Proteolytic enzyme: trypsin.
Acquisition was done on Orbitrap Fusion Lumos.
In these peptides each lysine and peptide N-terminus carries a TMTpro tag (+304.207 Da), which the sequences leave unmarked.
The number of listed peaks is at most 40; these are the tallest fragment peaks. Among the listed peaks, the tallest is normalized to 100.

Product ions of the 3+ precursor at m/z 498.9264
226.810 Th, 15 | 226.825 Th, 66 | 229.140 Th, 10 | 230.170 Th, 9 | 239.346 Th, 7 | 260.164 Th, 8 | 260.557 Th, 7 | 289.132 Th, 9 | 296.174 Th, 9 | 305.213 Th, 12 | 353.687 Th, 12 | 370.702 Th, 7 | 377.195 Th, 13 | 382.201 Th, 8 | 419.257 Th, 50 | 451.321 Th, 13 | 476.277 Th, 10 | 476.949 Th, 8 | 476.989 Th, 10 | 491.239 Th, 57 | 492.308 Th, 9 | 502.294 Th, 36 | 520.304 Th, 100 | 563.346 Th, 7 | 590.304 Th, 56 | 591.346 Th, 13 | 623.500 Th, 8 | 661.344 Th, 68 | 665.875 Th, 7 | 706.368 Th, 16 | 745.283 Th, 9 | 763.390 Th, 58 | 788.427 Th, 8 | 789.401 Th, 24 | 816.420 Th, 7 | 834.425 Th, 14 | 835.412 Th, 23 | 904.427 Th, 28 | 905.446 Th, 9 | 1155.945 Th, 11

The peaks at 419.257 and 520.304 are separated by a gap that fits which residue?
For a gap of 101.047, the match is threonine (T), with residue mass 101.048.

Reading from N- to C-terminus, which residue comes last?
R, that is, arginine.

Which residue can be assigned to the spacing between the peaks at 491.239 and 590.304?
Spacing 99.065 -> valine (V), residue mass 99.068.

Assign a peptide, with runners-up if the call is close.
NTADGAAVNAMR
P(correct): 0.99

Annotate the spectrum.
377.195 y3
491.239 y4
590.304 y5
661.344 y6
789.401 y8
904.427 y9
419.257 b1
520.304 b2
591.346 b3
706.368 b4
763.390 b5
834.425 b6
289.132 y2-NH3
502.294 b2-H2O
816.420 b6-H2O
492.308 a2
563.346 a3
305.213 tag ion

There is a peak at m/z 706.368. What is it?
What appears at m/z 706.368 is b4, namely the first 4 residues (NTAD), charge 1+.

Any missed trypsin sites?
It has none.